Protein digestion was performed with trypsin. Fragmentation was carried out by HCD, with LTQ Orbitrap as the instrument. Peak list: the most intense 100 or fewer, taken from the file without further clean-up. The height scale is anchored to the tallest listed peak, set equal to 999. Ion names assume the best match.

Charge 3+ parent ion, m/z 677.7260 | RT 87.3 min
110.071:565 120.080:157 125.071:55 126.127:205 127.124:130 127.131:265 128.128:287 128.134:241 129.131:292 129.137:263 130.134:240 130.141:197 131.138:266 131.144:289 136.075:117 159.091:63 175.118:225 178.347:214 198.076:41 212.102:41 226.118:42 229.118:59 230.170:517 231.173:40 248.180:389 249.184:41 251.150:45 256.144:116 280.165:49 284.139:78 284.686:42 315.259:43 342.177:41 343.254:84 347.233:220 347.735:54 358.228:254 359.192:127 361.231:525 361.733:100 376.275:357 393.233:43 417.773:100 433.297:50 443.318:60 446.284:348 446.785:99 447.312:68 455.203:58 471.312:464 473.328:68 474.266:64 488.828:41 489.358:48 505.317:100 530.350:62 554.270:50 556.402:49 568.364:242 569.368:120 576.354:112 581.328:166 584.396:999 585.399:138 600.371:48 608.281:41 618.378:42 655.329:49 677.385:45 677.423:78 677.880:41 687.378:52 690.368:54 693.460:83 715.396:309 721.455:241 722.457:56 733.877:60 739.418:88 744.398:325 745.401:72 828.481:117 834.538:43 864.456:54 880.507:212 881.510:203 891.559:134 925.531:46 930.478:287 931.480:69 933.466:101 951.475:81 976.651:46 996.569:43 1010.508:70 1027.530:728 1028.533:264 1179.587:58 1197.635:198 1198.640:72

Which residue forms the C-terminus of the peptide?
R, arginine.

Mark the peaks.
m/z 175.118: y1 +R
m/z 474.266: y4 +AVE
m/z 687.378: y6 +NV
m/z 744.398: y7 +G
m/z 930.478: y8 +W
m/z 1027.530: y9 +P
m/z 1197.635: y11 +GL
m/z 358.228: b1 +(tmt)-Q
m/z 471.312: b2 +I
m/z 584.396: b3 +L
m/z 721.455: b4 +H
m/z 361.231: b4(2+)
m/z 834.538: b5 +L
m/z 417.773: b5(2+)
m/z 891.559: b6 +G
m/z 446.284: b6(2+)
m/z 1010.508: y9-17
m/z 443.318: a2
m/z 556.402: a3
m/z 693.460: a4
m/z 229.118: internal-VE
m/z 251.150: internal-LH
m/z 256.144: internal-PW-28
m/z 284.139: internal-PW
m/z 342.177: internal-GNVA
m/z 455.203: internal-PWGN
m/z 554.270: internal-PWGNV
m/z 110.071: H immonium
m/z 159.091: W immonium
m/z 230.170: tag ion
m/z 126.127: reporter ion
m/z 127.124: reporter ion
m/z 127.131: reporter ion
m/z 128.128: reporter ion
m/z 128.134: reporter ion
m/z 129.131: reporter ion
m/z 129.137: reporter ion
m/z 130.134: reporter ion
m/z 130.141: reporter ion
m/z 131.138: reporter ion
m/z 131.144: reporter ion
m/z 231.173: tag ion+i
m/z 361.733: b4(2+)+i
m/z 446.785: b6(2+)+i
m/z 585.399: b3+i
m/z 722.457: b4+i
m/z 745.401: y7+i
m/z 931.480: y8+i
m/z 1028.533: y9+i
m/z 1198.640: y11+i

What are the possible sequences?
(tmt)-QILHLGLPWGNVAVER (99%)